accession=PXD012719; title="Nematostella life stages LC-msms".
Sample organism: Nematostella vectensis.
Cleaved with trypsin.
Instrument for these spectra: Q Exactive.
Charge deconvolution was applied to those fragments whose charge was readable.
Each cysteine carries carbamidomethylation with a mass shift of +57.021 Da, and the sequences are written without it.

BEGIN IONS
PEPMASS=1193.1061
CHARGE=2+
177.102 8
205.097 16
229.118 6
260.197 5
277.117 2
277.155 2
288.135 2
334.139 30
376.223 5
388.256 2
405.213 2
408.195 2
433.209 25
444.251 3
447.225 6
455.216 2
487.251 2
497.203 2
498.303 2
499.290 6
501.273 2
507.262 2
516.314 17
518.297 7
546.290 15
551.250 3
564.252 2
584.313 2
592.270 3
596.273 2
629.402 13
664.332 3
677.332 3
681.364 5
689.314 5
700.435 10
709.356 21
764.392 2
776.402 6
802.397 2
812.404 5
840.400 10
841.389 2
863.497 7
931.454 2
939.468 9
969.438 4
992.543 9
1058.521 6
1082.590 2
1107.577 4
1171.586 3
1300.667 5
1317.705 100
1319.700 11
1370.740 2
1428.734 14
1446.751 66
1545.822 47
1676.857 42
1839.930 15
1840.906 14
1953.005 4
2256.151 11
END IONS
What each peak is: y2 at 260.197, y3 at 388.256, y4 at 516.314, y5 at 629.402, y6 at 700.435, y7 at 863.497, y8 at 992.543, y9 at 1107.577, y11 at 1317.705, y12 at 1446.751, y13 at 1545.822, y14 at 1676.857, y15 at 1839.930, y16 at 1953.005, b2 at 205.097, b3 at 334.139, b4 at 433.209, b5 at 546.290, b6 at 709.356, b7 at 840.400, b8 at 939.468, y4-H2O at 498.303, y4-NH3 at 499.290, y11-NH3 at 1300.667, y12-H2O at 1428.734, a2 at 177.102, a4 at 405.213, a5 at 518.297, a6 at 681.364, a7 at 812.404, EV internal at 229.118, FE internal at 277.117, LY internal at 277.155, VLY internal at 376.223, LYM internal at 408.195, EPID internal at 455.216, VLYM internal at 507.262, PIDEYA internal at 689.314
Match: GFEVLYMVEPIDEYAIQQLK, high
Elemental formula: C111H169N23O33S
Bonds covered: 16 of 19
Neutral mass: 2384.198 Da
Order taken from the database: G1-F2, P10-I11, L19-K20